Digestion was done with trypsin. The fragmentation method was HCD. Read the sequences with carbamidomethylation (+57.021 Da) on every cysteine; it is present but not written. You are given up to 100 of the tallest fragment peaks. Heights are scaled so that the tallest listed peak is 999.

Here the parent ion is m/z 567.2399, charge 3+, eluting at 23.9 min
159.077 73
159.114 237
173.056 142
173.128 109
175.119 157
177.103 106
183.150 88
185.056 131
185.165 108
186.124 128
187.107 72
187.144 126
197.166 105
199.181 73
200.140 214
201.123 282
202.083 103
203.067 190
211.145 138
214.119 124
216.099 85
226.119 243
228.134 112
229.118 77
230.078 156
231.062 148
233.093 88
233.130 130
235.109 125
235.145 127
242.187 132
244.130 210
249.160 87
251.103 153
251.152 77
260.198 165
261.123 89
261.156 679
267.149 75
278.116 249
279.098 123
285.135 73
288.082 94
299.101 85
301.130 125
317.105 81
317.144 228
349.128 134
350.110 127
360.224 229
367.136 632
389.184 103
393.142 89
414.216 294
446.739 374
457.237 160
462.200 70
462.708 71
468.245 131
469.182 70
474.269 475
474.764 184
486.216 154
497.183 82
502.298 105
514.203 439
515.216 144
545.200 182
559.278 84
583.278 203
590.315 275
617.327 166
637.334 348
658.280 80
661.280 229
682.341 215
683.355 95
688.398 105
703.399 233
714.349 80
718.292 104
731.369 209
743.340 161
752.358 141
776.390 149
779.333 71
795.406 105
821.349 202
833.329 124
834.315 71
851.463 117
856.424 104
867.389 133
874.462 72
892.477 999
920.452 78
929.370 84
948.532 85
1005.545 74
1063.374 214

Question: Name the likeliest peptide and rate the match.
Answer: DNHFFGDDDYNVNK
Probability correct: 0.99

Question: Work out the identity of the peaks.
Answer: y2 at 261.156 | b3 at 367.136 | y4 at 474.269 | b4 at 514.203 | y5 at 637.334 | b5 at 661.280 | y3 at 360.224 | b9 at 1063.374 | y2-NH3 at 244.130 | y4-NH3 at 457.237 | b2 at 230.078 | y6 at 752.358 | b3-H2O at 349.128 | y7 at 867.389 | b3-NH3 at 350.110 | b7 at 833.329 | b6 at 718.292 | a2 at 202.083 | int GDD at 288.082 | int DYN at 393.142 | b4-NH3 at 497.183 | y11-H2O²⁺ at 658.280
Another precursor seems to contribute: YIHYEDFNDNQIK (3+), giving y2 at 260.198 | b3 at 414.216 | y4 at 502.298 | y5 at 617.327 | y6 at 731.369 | b6 at 821.349